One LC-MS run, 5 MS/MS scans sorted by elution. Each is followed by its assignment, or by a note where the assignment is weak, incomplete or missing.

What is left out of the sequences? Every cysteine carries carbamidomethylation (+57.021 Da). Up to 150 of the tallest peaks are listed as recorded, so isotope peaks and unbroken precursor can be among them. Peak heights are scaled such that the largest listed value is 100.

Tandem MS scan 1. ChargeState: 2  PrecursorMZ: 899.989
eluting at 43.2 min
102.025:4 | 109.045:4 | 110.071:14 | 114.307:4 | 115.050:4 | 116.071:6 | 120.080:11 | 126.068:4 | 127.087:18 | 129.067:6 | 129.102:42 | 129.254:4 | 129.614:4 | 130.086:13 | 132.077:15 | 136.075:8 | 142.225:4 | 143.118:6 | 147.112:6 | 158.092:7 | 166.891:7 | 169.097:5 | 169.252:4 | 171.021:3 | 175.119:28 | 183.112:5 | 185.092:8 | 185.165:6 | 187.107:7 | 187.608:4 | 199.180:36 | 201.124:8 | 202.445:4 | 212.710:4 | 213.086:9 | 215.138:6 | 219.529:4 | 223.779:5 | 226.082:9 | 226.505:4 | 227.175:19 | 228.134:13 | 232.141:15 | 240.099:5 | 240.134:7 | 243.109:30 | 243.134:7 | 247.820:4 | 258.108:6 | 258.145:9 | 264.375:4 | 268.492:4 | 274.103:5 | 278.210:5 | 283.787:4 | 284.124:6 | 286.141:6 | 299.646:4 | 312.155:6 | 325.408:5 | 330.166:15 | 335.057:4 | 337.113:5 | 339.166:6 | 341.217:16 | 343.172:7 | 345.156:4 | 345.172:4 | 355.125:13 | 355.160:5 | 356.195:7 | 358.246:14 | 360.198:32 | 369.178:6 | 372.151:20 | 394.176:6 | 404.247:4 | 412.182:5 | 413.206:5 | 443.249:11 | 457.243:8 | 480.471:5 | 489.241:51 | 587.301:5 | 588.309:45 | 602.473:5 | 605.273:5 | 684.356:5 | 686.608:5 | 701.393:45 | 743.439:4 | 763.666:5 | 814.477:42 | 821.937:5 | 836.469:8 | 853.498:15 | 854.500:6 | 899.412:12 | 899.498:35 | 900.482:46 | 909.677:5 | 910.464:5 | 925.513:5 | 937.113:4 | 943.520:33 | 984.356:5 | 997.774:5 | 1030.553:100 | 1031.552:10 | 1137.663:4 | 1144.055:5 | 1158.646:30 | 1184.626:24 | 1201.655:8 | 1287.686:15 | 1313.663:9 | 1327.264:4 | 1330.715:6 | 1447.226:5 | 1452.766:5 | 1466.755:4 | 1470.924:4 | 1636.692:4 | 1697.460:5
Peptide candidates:
1. (carb)-LLNQEKSELLVEQGR - favoured, 80%
2. LLNQEK(carb)SELLVEQGR - outside chance, 15%
Matched peaks for the leading candidate: a1 at 129.10, y1-17 at 158.09, y1 at 175.12, internal LL-28 at 199.18, internal EL-28 at 215.14, internal LL at 227.18, internal LN at 228.13, y2 at 232.14, internal QE-18 at 240.10, internal EK-18 at 240.13, internal NQ at 243.11, internal EL at 243.13, internal QE at 258.11, internal EK at 258.15, internal SEL-18 at 312.16, internal SEL at 330.17, y3-17 at 343.17, internal LNQ at 356.20, y3 at 360.20, internal NQE at 372.15, internal SELL at 443.25, y4 at 489.24, y5 at 588.31, y6 at 701.39, y7 at 814.48, y14(2+) at 821.94, y8-18 at 925.51, y8 at 943.52, y9 at 1030.55, y9 M+1 at 1031.55, y10 at 1158.65, y11 at 1287.69

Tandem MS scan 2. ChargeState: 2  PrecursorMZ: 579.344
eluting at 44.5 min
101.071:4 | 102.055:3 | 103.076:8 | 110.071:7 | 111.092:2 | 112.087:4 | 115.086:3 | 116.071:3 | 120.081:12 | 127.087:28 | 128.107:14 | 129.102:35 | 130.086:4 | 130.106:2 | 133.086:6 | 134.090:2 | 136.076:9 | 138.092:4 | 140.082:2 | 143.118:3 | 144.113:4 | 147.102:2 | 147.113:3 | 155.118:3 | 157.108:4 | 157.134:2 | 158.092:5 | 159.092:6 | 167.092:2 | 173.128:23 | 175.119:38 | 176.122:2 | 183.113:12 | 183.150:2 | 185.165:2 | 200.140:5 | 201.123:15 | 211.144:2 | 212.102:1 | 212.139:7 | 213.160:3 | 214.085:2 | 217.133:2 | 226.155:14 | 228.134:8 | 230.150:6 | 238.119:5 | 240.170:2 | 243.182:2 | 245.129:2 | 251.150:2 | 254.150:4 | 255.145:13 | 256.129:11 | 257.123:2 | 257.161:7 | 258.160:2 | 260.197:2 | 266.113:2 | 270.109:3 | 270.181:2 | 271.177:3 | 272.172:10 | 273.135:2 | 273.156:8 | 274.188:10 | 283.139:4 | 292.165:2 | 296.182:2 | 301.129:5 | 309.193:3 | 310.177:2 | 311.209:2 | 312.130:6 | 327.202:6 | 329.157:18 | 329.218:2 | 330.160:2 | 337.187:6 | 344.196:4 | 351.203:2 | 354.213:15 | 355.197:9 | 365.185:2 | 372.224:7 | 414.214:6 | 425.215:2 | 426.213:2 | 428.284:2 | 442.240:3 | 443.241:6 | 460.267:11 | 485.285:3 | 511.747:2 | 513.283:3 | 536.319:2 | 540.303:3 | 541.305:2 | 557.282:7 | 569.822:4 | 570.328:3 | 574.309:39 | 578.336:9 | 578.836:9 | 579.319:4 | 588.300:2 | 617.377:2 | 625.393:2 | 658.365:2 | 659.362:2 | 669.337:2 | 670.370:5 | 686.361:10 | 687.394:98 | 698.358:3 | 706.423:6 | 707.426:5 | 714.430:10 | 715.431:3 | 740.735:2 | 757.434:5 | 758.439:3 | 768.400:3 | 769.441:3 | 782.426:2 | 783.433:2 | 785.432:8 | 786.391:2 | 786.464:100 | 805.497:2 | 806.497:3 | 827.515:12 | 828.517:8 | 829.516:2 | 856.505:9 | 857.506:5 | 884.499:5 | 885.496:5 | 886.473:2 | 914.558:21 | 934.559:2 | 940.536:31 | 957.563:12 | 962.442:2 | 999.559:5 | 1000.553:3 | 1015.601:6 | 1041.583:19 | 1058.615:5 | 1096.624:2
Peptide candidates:
1. (carb)-VTKVLNWVR - favoured, 65%
2. VTK(carb)VLNWVR - outside chance, 35%
Matched peaks for the leading candidate: imm(R-17) at 112.09, a1 at 115.09, y1-18 at 157.11, y1-17 at 158.09, imm(W) at 159.09, y1 at 175.12, y1 M+1 at 176.12, internal VL-28 at 185.17, internal LN-28 at 200.14, internal TK-18 at 212.14, internal VL at 213.16, internal LN at 228.13, internal TK at 230.15, y2-17 at 257.16, internal NW-28 at 273.14, y2 at 274.19, internal NW at 301.13, internal TKV-18 at 311.21, internal VLN at 327.20, internal TKV at 329.22, y5(2+) at 344.20, b3-18 at 354.21, b3-17 at 355.20, b3 at 372.22, internal LNW at 414.21, y3-17 at 443.24, y3 at 460.27, internal VLNW at 513.28, y4-17 at 557.28, y4 at 574.31, y5-17 at 670.37, y5 at 687.39, y6-17 at 769.44, y6 at 786.46, a7 at 856.51, a7 M+1 at 857.51, b7 at 884.50, b7 M+1 at 885.50, y7 at 914.56, y8 at 1015.60

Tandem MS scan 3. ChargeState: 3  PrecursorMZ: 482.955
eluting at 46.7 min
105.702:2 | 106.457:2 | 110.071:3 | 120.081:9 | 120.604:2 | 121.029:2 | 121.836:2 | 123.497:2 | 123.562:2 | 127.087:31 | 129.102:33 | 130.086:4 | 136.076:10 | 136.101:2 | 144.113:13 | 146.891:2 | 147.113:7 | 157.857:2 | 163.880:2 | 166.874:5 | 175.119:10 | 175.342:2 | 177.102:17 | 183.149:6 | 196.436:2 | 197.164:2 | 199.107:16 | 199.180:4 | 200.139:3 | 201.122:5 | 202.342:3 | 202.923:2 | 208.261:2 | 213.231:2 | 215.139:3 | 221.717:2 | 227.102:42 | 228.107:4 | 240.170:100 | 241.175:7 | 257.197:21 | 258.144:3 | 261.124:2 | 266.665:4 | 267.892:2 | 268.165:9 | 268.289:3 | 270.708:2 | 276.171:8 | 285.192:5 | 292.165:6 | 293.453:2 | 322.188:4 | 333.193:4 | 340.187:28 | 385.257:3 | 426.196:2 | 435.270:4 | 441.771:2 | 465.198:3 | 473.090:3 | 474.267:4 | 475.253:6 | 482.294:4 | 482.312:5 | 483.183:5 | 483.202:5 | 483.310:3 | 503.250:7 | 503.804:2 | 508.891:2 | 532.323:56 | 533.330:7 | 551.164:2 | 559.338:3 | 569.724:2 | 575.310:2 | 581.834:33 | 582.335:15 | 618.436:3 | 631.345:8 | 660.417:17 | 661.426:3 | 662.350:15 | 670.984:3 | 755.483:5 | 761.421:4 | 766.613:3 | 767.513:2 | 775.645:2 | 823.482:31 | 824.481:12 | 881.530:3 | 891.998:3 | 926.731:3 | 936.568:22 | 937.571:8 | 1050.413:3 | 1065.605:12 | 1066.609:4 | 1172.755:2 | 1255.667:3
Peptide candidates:
1. (carb)-KIPELYKPIFR - favoured, 75%
2. K(carb)IPELYKPIFR - outside chance, 25%
Matched peaks for the leading candidate: imm(F) at 120.08, imm(Y) at 136.08, a1 at 144.11, y1 at 175.12, a2 at 257.20, y4(2+) at 266.67, b2-17 at 268.17, b2 at 285.19, y2 at 322.19, internal IPE at 340.19, y3 at 435.27, internal PELY at 503.25, y4 at 532.32, y4 M+1 at 533.33, y9(2+) at 581.83, y9(2+) M+1 at 582.34, internal PELYK at 631.35, y5 at 660.42, y5 M+1 at 661.43, y6 at 823.48, y6 M+1 at 824.48, y7 at 936.57, y7 M+1 at 937.57, y8 at 1065.61, y8 M+1 at 1066.61

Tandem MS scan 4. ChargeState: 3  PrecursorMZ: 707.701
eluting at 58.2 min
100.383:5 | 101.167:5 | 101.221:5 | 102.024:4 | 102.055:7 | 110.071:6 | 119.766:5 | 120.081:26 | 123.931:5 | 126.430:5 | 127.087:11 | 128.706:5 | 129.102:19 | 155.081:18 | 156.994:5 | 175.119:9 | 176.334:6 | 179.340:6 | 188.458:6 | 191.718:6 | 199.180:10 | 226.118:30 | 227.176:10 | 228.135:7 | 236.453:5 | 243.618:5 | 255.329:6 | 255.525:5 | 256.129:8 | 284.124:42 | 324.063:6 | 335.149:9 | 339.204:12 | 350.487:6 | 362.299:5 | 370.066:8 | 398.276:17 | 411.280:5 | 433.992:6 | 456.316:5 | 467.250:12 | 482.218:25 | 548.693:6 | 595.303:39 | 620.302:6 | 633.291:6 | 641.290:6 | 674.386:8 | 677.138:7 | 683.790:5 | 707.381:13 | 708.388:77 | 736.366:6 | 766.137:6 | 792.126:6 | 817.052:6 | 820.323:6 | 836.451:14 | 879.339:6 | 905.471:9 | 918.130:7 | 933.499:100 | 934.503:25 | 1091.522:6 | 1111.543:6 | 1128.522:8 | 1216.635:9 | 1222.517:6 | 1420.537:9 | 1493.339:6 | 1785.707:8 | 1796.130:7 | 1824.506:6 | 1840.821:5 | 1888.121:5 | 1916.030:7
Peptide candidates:
1. (carb)-IIKTDFGSPGEPQIIFCR - probable, 85%
Formula: C95H149N25O28S
Matched peaks: imm(E) at 102.06, imm(F) at 120.08, a1 at 129.10, y1 at 175.12, internal PGE at 284.12, y2 at 335.15, internal PQI at 339.20, b3 at 398.28, y7(2+) at 467.25, y3 at 482.22, y4 at 595.30, y6 at 836.45, b8 at 905.47, y7 at 933.50, y7 M+1 at 934.50

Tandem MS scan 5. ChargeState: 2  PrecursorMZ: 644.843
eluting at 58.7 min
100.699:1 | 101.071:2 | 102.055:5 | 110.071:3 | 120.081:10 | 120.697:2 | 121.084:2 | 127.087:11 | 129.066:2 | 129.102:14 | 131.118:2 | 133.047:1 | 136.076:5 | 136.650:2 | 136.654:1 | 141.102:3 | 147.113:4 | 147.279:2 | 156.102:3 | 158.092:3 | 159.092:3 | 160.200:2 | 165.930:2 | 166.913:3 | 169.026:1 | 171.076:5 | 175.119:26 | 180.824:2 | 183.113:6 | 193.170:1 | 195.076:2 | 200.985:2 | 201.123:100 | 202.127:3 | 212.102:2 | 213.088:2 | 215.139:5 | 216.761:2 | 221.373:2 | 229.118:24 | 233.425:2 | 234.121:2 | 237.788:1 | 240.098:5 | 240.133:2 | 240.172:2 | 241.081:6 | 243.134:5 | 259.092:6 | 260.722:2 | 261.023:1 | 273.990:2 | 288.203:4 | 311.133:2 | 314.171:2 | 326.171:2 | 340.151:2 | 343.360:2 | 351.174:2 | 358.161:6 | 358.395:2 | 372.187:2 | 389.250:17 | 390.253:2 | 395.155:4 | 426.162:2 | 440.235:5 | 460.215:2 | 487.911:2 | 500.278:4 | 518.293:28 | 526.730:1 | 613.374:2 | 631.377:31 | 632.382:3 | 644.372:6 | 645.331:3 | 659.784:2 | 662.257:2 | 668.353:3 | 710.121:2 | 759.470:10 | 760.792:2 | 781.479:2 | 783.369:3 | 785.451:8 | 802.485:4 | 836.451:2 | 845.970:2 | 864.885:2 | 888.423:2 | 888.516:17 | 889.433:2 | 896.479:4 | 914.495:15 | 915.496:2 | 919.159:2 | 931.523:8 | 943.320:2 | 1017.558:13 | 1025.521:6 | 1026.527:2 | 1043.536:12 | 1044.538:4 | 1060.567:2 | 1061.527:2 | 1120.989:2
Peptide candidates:
1. DLEEK(carb)LETLR - probable, 95%
Formula: C54H93N15O21
Matched peaks: imm(E) at 102.06, y1-17 at 158.09, y1 at 175.12, a2 at 201.12, a2 M+1 at 202.13, internal TL at 215.14, b2 at 229.12, internal EE-18 at 241.08, internal LE at 243.13, internal EE at 259.09, y2 at 288.20, b3-18 at 340.15, b3 at 358.16, y3 at 389.25, y3 M+1 at 390.25, y4-18 at 500.28, y4 at 518.29, y5 at 631.38, y5 M+1 at 632.38, y6-17 at 785.45, y6 at 802.49, y7-17 at 914.50, y7-17 M+1 at 915.50, y7 at 931.52, y8-17 at 1043.54, y8-17 M+1 at 1044.54, y8 at 1060.57

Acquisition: The sample material stems from Homo sapiens. Sample details: clinical group: histologically normal; time: adult; material: CD4+ T cells; extract: SDS-PAGE gel protein fractionation; method: gel fractionation, LTQ Orbitrap Velos; fraction: 38. Proteolysis was carried out with trypsin. Fragmentation technique: HCD.